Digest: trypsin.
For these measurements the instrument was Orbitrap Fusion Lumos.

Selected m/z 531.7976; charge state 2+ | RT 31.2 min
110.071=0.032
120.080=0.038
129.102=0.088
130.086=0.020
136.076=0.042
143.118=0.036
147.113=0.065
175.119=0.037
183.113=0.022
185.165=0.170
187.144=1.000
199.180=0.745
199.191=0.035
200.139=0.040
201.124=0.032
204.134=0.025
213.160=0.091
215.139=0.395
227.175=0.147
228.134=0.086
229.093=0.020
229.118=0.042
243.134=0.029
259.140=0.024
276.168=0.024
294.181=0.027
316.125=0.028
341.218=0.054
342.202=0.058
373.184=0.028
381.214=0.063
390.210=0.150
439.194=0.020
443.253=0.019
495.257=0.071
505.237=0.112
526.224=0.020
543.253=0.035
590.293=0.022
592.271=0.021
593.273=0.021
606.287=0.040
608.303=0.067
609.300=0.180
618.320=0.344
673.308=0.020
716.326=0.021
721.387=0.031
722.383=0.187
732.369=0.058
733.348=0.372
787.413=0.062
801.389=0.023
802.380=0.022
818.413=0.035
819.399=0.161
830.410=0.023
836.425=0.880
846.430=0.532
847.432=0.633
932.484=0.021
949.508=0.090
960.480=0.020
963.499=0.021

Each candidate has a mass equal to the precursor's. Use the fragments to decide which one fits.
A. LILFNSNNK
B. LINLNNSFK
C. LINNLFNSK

B = LINLNNSFK. The matched b and y ions number 4 for A, 10 for B and 7 for C.

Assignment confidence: fairly high
Ion assignments: 120.08 immonium F; 129.10 y1-H2O; 130.09 y1-NH3; 147.11 y1; 199.18 a2; 227.18 b2; 294.18 y2; 316.13 internal-NNS; 341.22 b3; 381.21 y3; 495.26 y4; 592.27 y5-NH3; 609.30 y5; 722.38 y6; 818.41 y7-H2O; 819.40 y7-NH3; 836.43 y7; 932.48 y8-NH3; 949.51 y8
Probable co-eluting peptide: TLLDIDNTR/2 at m/z 530.78, with 175.12 y1; 215.14 b2; 276.17 y2; 390.21 y3; 443.25 b4; 505.24 y4; 618.32 y5; 733.35 y6; 846.43 y7